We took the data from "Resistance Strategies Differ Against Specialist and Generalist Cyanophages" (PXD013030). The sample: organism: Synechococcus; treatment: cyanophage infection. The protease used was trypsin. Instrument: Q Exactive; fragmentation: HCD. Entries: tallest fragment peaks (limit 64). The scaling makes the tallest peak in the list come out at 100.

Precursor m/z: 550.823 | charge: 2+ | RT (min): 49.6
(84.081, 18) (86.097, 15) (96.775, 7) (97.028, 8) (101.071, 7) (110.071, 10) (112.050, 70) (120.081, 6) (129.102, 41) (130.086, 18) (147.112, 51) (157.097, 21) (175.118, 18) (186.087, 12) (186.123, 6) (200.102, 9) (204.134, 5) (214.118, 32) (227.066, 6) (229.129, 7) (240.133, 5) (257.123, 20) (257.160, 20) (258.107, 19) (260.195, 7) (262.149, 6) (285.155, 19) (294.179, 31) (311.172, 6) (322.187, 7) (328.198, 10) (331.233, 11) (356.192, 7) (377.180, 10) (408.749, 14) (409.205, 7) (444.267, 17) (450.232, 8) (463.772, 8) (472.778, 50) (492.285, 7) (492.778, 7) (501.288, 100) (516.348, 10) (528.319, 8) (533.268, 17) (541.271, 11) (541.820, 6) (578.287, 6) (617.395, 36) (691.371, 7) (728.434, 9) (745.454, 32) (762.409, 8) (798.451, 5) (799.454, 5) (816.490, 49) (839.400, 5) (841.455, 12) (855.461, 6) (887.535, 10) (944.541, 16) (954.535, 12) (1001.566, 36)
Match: VGGAAQTK[Carbamidomethyl]AIK, fairly confident, 90%
Mods: carbamidomethylation on K8 | Molecular formula: C47H85N15O15 | Theoretical neutral mass: 1099.6350 Da | Matched intensity: 71% | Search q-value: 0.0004 | Neutral mass: 1099.631 Da
Peak identities:
501.288 → y10 2+
147.112 → y1
472.778 → y9 2+
816.490 → y7
129.102 → a2
617.395 → y5
1001.566 → y10
214.118 → b3
745.454 → y6
157.097 → b2
257.160 → a4
257.123 → internal-GGAA
285.155 → b4
84.081 → Imm-K-NH3
130.086 → y1-NH3
444.267 → y8 2+
944.541 → y9
86.097 → Imm-L/I
408.749 → y7 2+
954.535 → b10
841.455 → b9
186.087 → internal-GGA
331.233 → y3
516.348 → y4
328.198 → a5
887.535 → y8
200.102 → internal-AQ
728.434 → y6-NH3
463.772 → y9-H2O 2+
260.195 → y2
492.778 → y10-NH3 2+
101.071 → Imm-Q
492.285 → y10-H2O 2+
356.192 → b5
541.820 → p-H2O 2+
186.123 → a3